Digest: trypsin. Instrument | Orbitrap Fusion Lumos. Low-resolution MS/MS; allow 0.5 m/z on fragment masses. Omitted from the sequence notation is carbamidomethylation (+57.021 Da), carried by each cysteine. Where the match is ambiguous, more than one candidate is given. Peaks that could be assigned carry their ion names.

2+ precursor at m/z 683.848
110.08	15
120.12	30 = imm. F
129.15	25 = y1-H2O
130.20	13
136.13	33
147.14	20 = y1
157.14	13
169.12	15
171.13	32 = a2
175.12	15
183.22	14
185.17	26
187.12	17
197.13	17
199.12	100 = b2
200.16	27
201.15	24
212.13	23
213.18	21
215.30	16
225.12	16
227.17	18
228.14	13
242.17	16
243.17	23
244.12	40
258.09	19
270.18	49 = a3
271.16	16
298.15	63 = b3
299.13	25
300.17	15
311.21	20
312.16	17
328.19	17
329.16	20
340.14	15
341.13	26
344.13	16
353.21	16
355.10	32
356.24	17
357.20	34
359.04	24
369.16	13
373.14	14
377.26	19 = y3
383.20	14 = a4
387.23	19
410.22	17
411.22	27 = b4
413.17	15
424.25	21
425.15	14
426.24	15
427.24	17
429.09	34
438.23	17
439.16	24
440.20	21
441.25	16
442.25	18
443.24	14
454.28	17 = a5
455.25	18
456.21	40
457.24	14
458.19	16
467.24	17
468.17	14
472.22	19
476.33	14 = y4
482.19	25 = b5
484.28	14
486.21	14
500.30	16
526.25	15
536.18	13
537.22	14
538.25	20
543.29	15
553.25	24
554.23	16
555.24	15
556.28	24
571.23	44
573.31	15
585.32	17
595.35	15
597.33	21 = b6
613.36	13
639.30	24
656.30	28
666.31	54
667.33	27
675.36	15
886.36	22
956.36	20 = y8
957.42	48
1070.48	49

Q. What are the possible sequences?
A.
  (+26.02)-DGVIADFFVTEK (good)

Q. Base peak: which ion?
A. That peak, m/z 199.12, is b2: the first 2 residues (DG), charge 1+.

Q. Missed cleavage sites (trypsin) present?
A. Missed sites: 0.

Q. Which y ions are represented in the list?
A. y1, y3, y4 and y8.